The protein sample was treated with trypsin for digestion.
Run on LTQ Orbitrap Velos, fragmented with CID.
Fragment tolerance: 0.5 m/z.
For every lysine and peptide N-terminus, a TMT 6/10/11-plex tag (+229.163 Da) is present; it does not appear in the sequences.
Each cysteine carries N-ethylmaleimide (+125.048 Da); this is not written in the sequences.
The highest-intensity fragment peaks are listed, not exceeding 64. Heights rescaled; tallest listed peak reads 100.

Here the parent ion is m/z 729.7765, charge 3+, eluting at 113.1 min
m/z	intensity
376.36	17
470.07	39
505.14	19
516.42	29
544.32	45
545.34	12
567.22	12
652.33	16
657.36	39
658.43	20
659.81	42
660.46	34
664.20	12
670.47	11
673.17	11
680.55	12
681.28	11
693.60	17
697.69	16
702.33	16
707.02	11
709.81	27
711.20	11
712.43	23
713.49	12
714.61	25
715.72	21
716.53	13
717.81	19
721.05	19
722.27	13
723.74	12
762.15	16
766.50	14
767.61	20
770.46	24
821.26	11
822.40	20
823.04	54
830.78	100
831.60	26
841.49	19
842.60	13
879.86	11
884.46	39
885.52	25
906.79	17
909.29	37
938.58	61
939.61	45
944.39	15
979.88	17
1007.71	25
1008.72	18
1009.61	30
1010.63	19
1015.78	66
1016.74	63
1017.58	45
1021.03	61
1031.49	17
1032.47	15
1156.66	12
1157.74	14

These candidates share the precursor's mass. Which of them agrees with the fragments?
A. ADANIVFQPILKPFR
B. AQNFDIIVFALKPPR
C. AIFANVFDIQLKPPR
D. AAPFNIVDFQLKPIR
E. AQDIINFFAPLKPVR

(E)
Ion types: b and y; matched: 3 for A, 5 for B, 2 for C, 2 for D and 17 for E.

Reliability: very high
Assigned peaks: y5 841.49, y6 938.58, y6^2 470.07, y7 1009.61, y8 1156.66, y9^2 652.33, y12^2 822.40, b3 544.32, b4 657.36, b5 770.46, b6 884.46, b7 1031.49, b7^2 516.42, b12^2 909.29, b3 isotope 545.34, b4 isotope 658.43, y5 isotope 842.60, b6 isotope 885.52, y6 isotope 939.61, y7 isotope 1010.63